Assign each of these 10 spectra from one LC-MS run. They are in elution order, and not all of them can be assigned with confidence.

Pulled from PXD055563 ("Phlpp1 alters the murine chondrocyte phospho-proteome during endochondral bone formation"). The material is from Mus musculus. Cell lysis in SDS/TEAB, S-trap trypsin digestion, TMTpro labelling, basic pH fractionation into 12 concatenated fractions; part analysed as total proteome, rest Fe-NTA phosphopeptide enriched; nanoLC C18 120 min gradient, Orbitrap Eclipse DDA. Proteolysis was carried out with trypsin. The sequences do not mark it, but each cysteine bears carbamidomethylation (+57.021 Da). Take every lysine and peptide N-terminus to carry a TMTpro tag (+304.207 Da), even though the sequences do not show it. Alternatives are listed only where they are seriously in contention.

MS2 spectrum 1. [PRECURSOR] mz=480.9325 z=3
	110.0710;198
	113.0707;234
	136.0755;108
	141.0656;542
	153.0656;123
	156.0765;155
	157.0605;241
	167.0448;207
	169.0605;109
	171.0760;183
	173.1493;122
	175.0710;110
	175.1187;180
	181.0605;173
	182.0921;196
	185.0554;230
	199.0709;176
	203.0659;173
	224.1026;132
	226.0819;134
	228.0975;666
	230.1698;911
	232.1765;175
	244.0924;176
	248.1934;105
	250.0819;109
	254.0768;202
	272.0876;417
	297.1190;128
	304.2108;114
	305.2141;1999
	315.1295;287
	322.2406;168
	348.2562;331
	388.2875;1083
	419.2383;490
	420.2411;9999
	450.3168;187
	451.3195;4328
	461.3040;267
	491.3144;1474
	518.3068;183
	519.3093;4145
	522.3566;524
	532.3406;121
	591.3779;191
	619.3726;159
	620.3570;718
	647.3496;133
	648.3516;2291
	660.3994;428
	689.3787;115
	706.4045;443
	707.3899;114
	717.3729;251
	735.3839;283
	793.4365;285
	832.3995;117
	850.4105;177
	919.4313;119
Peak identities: 113.07: S(-18.01)A-CO internal; 141.07: S(-18.01)A internal; 157.06: DS(-18.01)-CO internal; 167.04: DS(-18.01)-H2O internal; 175.07: SD-CO internal; 185.06: DS(-18.01) internal; 203.07: SD internal; 254.08: SDS(-18.01)-H2O internal; 272.09: SDS(-18.01) internal; 305.21: intact tag; 420.24: b(1)+; 451.32: y(1)+; 491.31: a(2)+; 519.31: b(2)+; 522.36: y(2)+; 591.38: y(3)+; 620.36: a(3)+; 648.35: b(3)+; 689.38: y(4)-NH3+; 706.40: y(4)+; 707.39: a(4)+; 717.37: b(4)-H2O+; 735.38: b(4)+; 793.44: y(5)+; 832.40: b(5)-H2O+; 850.41: b(5)+; 919.43: b(6)+
Candidate: DVESDS(-18.01)AK
Confidence in the match: 85%
Calculated mass: 1439.7753 Da
Error: +0.2 ppm
Backbone bonds with an ion: 7 of 7
Precursor neutral mass: 1439.776 Da

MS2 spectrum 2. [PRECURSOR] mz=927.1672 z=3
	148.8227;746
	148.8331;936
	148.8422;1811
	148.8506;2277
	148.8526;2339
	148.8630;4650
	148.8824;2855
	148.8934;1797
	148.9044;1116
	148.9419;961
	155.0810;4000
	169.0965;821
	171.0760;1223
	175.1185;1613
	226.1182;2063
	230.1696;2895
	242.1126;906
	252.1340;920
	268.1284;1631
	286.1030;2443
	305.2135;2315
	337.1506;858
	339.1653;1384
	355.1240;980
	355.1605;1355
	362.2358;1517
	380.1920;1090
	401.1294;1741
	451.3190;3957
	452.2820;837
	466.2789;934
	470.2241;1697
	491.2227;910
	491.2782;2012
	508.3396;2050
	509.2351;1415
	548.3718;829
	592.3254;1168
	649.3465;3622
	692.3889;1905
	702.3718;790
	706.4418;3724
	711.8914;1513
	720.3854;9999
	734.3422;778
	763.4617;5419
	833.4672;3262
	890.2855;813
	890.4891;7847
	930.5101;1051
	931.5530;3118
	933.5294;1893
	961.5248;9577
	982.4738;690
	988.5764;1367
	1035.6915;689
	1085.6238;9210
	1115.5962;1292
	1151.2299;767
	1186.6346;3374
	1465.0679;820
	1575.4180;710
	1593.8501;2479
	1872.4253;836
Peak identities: 155.08: PG internal; 169.10: AP internal; 171.08: P(+15.99)G internal; 226.12: GAP internal; 242.11: GAP(+15.99) internal; 252.13: GPP internal; 268.13: P(+15.99)GP internal; 305.21: intact tag; 339.17: PGAP(+15.99) internal; 362.24: b(1)+; 380.19: PGPAG internal; 451.32: y(1)+; 466.28: y(7)++; 491.28: b(2)+; 508.34: y(2)+; 509.24: P(+15.99)GPPGS internal; 592.33: b(3)+; 649.35: b(4)+; 692.39: a(5)+; 702.37: b(5)-H2O+; 706.44: y(4)+; 720.39: b(5)+; 763.46: y(5)+; 833.47: b(6)+; 890.49: b(7)+; 931.55: y(7)+; 933.53: a(8)+; 961.52: b(8)+; 988.58: y(8)+; 1085.62: y(9)+; 1115.60: b(10)+; 1186.63: b(11)+; 1593.85: y(15)+
Candidate: GETGALGAPGAP(+15.99)GPPGSPGPAGPTGK
Confidence in the match: 40%
Other contenders: GETGALGAPGAPGPP(+15.99)GSPGPAGPTGK 30%
Precursor neutral mass: 2778.480 Da

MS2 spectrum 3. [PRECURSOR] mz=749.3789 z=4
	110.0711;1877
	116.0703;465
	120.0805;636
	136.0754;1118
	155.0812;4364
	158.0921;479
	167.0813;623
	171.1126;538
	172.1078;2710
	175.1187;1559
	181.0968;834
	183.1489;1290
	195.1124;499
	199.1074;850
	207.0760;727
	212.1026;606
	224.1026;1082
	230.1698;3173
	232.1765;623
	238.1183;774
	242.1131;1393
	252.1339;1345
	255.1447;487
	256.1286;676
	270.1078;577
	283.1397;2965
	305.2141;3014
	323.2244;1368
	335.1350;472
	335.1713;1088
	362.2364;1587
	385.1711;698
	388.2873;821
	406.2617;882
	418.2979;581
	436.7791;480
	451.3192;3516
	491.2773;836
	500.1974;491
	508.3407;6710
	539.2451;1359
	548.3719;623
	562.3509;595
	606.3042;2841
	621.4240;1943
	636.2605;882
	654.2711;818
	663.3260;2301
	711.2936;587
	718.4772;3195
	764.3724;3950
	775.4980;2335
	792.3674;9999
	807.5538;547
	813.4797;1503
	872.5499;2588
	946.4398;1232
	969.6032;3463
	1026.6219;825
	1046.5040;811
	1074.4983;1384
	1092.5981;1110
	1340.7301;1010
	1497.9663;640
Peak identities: 155.08: PG internal; 171.11: LG internal; 181.10: PT-H2O internal; 195.11: PP internal; 199.11: PT internal; 224.10: PGS-H2O internal; 238.12: GPT-H2O internal; 242.11: PGS internal; 252.13: PGP internal; 256.13: GPT internal; 270.11: N(+0.98)GP internal; 283.14: PGQ internal; 305.21: intact tag; 362.24: b(1)+; 385.17: PTGE internal; 436.78: y(6)++; 451.32: y(1)+; 491.28: b(2)+; 500.20: PTGEN(+0.98) internal; 508.34: y(2)+; 539.25: PGPTGE internal; 606.30: b(3)+; 621.42: y(3)+; 663.33: b(4)+; 718.48: y(4)+; 764.37: a(5)+; 775.50: y(5)+; 792.37: b(5)+; 872.55: y(6)+; 946.44: b(7)+; 969.60: y(7)+; 1026.62: y(8)+; 1046.50: a(8)+; 1074.50: b(8)+
Candidate: GEDGEPGQPGSPGPTGEN(+0.98)GPPGPLGK
Confidence in the match: 90%
Calculated mass: 2993.4864 Da
Error: +0.0 ppm
Backbone bonds with an ion: 15 of 25
Precursor neutral mass: 2993.486 Da

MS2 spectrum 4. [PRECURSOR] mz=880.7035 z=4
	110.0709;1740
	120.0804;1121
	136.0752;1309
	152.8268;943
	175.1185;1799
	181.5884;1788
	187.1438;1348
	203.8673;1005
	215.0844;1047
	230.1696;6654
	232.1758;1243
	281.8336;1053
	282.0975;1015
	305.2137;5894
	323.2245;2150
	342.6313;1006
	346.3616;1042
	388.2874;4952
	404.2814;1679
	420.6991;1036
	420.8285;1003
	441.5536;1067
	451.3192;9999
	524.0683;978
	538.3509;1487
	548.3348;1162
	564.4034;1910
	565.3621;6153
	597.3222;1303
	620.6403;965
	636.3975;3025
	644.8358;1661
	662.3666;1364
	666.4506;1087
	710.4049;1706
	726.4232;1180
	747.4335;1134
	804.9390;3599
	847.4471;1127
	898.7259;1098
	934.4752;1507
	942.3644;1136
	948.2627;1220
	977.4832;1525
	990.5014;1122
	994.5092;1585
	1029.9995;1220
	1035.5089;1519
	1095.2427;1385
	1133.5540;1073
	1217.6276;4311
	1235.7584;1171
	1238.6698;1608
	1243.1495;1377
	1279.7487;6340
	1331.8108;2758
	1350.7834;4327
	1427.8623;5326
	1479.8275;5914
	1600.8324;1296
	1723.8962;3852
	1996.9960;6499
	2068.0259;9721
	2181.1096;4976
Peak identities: 305.21: intact tag; 404.28: b(1)+; 451.32: y(1)+; 548.33: y(2)-NH3+; 565.36: y(2)+; 636.40: y(3)+; 662.37: b(3)+; 747.43: y(4)-NH3+; 804.94: b(9)++; 847.45: b(5)+; 934.48: b(12)++; 977.48: y(6)-NH3+; 994.51: y(6)+; 1279.75: b(6)+; 1350.78: b(7)+; 1479.83: b(8)+; 1723.90: b(10)+; 1997.00: b(13)+; 2068.03: b(14)+; 2181.11: b(15)+
Candidate: VEEANKAEEN(+0.98)GSEALMTLDDQANK
Confidence in the match: 95%
Calculated mass: 3518.7868 Da
Error: -0.5 ppm
Backbone bonds with an ion: 16 of 23
Precursor neutral mass: 3518.785 Da

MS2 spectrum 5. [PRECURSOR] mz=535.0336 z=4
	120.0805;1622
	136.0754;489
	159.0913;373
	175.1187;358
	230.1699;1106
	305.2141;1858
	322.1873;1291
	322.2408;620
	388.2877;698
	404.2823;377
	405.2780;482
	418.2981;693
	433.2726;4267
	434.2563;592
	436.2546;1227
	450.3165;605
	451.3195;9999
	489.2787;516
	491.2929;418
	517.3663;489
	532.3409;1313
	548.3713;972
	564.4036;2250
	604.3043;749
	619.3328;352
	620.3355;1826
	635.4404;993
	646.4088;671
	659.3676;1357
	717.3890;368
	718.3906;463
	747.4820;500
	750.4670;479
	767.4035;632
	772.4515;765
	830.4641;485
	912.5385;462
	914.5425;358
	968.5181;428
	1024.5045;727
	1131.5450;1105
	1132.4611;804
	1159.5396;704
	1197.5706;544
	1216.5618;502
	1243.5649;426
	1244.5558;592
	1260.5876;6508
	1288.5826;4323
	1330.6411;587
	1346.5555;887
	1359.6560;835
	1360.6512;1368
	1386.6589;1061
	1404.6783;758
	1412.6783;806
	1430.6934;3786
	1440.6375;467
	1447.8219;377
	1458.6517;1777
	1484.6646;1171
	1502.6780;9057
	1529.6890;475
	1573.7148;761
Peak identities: 305.21: intact tag; 405.28: a(1)+; 433.27: b(1)+; 451.32: y(1)+; 532.34: b(2)+; 564.40: y(2)+; 635.44: y(3)+; 750.47: y(4)+; 1159.54: y(7)-NH3+; 1260.59: y(8)-NH3+; 1288.58: b(8)+; 1484.66: b(10)-H2O+; 1502.68: b(10)+; 1573.71: b(11)+
Candidate: QVQSLTCEVDALK + a calcium ion in place of two protons (+37.947 Da) (site open)
Confidence in the match: 90%
Precursor neutral mass: 2136.105 Da

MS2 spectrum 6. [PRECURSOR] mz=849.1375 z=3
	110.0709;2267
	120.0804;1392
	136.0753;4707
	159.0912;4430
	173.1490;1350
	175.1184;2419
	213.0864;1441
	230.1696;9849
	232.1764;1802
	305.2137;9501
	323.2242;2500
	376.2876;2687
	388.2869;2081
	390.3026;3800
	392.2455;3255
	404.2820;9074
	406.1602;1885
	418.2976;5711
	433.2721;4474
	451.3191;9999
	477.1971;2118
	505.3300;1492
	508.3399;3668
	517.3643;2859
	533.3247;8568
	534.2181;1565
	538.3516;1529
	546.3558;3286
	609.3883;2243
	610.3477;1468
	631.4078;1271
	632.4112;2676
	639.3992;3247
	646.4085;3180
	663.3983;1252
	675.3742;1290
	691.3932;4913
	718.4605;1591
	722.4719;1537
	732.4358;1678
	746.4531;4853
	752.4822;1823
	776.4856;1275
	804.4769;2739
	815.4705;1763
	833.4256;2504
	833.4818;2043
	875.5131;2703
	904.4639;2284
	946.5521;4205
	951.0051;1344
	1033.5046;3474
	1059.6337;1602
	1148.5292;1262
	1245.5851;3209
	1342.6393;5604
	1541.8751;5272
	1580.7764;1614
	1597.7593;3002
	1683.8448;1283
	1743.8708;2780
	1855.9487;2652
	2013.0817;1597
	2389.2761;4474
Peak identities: 305.21: intact tag; 390.30: a(1)+; 418.30: b(1)+; 451.32: y(1)+; 505.33: a(2)+; 508.34: y(2)+; 533.32: b(2)+; 609.39: y(3)+; 646.41: b(3)+; 722.47: y(4)+; 1597.76: b(12)+; 2013.08: y(16)+
Candidate: IDLPAENSNSETIIITGK and a sodium ion in place of a proton (+21.982 Da), position not fixed by the fragments
Confidence in the match: 40%
Precursor neutral mass: 2544.391 Da

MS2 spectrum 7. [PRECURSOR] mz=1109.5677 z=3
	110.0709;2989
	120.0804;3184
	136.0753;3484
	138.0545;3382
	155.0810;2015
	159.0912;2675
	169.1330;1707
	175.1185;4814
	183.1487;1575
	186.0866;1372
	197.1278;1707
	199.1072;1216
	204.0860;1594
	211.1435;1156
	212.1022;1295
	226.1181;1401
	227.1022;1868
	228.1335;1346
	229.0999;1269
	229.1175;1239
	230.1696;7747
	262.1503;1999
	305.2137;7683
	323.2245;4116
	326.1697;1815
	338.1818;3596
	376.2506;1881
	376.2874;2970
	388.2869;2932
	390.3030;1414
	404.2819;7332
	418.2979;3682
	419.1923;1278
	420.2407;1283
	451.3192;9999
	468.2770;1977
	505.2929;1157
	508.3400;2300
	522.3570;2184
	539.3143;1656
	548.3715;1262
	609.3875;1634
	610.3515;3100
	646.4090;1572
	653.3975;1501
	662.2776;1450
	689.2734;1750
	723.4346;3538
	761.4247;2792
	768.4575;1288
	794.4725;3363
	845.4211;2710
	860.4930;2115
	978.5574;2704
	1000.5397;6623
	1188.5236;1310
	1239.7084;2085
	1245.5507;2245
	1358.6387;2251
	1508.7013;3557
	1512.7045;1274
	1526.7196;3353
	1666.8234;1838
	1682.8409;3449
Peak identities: 159.09: imm. W; 305.21: intact tag; 326.17: PVE internal; 376.29: a(1)+; 404.28: b(1)+; 451.32: y(1)+; 522.36: y(2)+; 653.40: y(3)+; 761.42: b(4)+; 860.49: b(5)+; 1000.54: y(6)+; 1666.82: y(12)+
Candidate: VWGNVVTVEWADPVEEPDPEVMAK with a sodium ion in place of a proton (+21.982 Da); the site is not settled
Confidence in the match: 40%
Precursor neutral mass: 3325.681 Da

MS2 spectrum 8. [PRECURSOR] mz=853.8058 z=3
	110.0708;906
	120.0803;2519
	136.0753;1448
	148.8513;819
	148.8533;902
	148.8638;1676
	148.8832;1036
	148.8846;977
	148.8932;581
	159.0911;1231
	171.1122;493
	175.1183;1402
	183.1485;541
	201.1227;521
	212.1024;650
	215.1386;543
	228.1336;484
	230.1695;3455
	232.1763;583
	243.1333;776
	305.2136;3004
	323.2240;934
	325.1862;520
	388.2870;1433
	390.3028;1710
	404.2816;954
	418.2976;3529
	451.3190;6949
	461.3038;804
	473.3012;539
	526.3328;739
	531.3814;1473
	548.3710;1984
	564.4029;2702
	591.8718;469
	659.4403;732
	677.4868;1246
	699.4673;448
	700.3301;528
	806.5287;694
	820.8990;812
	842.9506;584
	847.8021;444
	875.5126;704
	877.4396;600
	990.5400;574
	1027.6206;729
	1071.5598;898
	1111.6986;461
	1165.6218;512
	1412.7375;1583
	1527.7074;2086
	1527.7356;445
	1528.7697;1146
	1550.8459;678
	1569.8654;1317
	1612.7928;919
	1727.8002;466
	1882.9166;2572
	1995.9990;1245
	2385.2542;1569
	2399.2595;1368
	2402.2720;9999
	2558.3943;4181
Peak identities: nothing assigned
Candidate: unassigned
Precursor neutral mass: 2558.396 Da

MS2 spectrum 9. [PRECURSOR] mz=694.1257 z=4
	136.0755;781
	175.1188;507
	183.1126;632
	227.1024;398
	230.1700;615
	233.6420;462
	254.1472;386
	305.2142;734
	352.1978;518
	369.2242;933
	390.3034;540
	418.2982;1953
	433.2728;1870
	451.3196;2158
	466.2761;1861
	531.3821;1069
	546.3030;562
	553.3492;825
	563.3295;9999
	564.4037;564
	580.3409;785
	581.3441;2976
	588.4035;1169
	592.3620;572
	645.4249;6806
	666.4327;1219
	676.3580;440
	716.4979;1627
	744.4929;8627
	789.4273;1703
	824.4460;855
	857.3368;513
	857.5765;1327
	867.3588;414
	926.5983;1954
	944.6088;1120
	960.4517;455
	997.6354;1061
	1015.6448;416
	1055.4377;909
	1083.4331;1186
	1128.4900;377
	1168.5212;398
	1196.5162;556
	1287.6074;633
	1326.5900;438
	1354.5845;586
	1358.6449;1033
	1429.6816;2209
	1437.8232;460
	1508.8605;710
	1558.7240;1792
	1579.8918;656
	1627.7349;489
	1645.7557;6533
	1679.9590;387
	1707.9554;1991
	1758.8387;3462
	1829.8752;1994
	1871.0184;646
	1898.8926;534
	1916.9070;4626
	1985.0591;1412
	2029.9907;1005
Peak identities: 136.08: imm. Y; 175.12: y(1)+; 227.10: PE internal; 233.64: y(4)++; 305.21: intact tag; 352.20: y(3)-NH3+; 369.22: y(3)+; 390.30: a(1)+; 418.30: b(1)+; 466.28: y(4)+; 531.38: b(2)+; 546.30: y(5)-NH3+; 563.33: y(5)+; 588.40: b(3)+; 645.42: b(4)+; 716.50: a(5)+; 744.49: b(5)+; 789.43: y(7)+; 857.58: b(6)+; 926.60: b(7)-H2O+; 944.61: b(7)+; 997.64: b(8)-H2O+; 1015.64: b(8)+; 1437.82: b(12)+; 1508.86: b(13)+; 1558.72: y(14)+; 1579.89: b(14)+; 1627.73: y(15)-H2O+; 1645.76: y(15)+; 1679.96: a(15)+; 1707.96: b(15)+; 1758.84: y(16)+; 1829.88: y(17)+; 1871.02: b(16)+; 1898.89: y(18)-H2O+; 1916.91: y(18)+; 1985.06: b(17)+; 2029.99: y(19)+
Candidate: ILGGVISAISEAAAQYNPEPPPPR with a sodium ion in place of a proton (+21.982 Da); the site is not settled
Confidence in the match: 90%
Precursor neutral mass: 2772.474 Da

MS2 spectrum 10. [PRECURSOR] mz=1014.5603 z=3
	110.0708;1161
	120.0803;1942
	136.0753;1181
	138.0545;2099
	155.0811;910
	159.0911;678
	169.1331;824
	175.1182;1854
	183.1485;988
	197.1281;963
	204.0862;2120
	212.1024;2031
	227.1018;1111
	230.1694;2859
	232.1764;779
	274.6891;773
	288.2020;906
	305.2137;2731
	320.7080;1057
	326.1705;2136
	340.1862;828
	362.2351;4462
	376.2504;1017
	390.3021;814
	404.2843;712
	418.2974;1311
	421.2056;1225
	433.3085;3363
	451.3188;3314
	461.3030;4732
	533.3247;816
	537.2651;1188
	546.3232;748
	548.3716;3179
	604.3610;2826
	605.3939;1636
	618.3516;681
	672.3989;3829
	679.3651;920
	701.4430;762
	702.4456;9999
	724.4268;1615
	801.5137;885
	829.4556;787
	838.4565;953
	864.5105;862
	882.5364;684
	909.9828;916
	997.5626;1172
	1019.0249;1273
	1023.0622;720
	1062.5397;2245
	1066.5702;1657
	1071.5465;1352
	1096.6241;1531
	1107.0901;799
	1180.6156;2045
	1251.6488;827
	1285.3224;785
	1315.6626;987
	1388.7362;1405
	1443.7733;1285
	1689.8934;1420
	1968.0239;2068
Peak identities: 136.08: imm. Y; 155.08: PG internal; 169.13: VP-CO internal; 197.13: VP internal; 212.10: PN internal; 274.69: y(2)++; 305.21: intact tag; 326.17: PID internal; 362.24: b(1)+; 433.31: a(2)+; 451.32: y(1)+; 461.30: b(2)+; 537.27: PNPID internal; 548.37: y(2)+; 605.39: y(3)+; 672.40: b(4)+; 702.45: y(4)+; 801.51: y(5)+; 882.54: b(6)+; 997.56: b(7)+; 1023.06: y(16)++; 1388.74: y(10)+; 1689.89: y(13)+; 1968.02: b(15)+
Candidate: GVPNPIDLLESTLYESSVVPGPK with a sodium ion in place of a proton (+21.982 Da) (unlocalised)
Confidence in the match: 90%
Precursor neutral mass: 3040.659 Da